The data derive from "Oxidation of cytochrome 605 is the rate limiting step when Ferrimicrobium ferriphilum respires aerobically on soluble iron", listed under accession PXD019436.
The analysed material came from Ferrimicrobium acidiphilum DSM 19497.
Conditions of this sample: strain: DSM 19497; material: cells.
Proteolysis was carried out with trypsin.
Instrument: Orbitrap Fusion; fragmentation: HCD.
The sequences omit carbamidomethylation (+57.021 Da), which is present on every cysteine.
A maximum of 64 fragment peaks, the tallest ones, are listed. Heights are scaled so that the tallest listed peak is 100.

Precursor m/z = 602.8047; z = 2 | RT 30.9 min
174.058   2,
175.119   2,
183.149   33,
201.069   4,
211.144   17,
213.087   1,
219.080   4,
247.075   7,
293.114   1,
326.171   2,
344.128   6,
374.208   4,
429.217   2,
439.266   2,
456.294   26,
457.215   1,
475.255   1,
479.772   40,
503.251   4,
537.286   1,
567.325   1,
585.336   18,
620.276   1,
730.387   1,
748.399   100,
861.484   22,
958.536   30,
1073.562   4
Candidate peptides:
#1 MDPIYEPIAR - 0.99
Mods: none | Formula: C54H85N13O16S | Calculated mass: 1203.5958 Da | Precursor error: -0.8 ppm | Intensity explained: 98% | Protein match: Catalase-peroxidase (katG, A0A0D8FQQ1) | Organism: Ferrimicrobium acidiphilum | Precursor neutral mass: 1203.595 Da | Order not fixed by the main ion series: P7-A9
Marked peaks: 175.119 = y1, 456.294 = y4, 585.336 = y5, 748.399 = y6, 861.484 = y7, 958.536 = y8, 479.772 = y8++, 1073.562 = y9, 537.286 = y9++, 247.075 = b2, 344.128 = b3, 457.215 = b4, 620.276 = b5, 439.266 = y4-NH3, 567.325 = y5-H2O, 730.387 = y6-H2O, 219.080 = a2, 429.217 = a4, 183.149 = internal-PI-CO, 211.144 = internal-PI, 213.087 = internal-DP, 293.114 = internal-YE, 326.171 = internal-DPI, 374.208 = internal-PIY, 503.251 = internal-PIYE